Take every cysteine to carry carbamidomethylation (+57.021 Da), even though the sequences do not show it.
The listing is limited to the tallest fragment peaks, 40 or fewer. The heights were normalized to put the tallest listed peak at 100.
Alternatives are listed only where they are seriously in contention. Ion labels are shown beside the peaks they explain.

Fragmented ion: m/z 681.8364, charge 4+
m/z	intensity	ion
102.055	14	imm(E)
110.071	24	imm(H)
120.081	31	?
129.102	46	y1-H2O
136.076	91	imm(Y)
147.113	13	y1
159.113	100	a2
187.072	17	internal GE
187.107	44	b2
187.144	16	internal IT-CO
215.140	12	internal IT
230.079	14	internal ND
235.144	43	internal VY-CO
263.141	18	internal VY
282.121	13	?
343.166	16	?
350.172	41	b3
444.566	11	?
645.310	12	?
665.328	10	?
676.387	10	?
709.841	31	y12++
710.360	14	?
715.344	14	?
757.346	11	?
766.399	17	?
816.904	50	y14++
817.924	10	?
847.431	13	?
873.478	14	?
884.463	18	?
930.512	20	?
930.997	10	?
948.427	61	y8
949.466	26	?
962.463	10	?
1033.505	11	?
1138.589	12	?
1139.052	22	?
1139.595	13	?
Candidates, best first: {"SVYVGEETNITLNDLKPAM[+15.9949]DYHAK": "highly likely"}
Source protein: Fibronectin type-III domain-containing protein 3A (FNDC3A, Q9Y2H6); Position in protein: 323-346; Precursor neutral mass: 2723.316 Da; Residues whose order the peaks leave open: S1-V2, V4-I10, T11-L12, N13-K16, P17-A23

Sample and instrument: The sample is from Homo sapiens. Protease for the digest: trypsin. Which fragmentation method? HCD.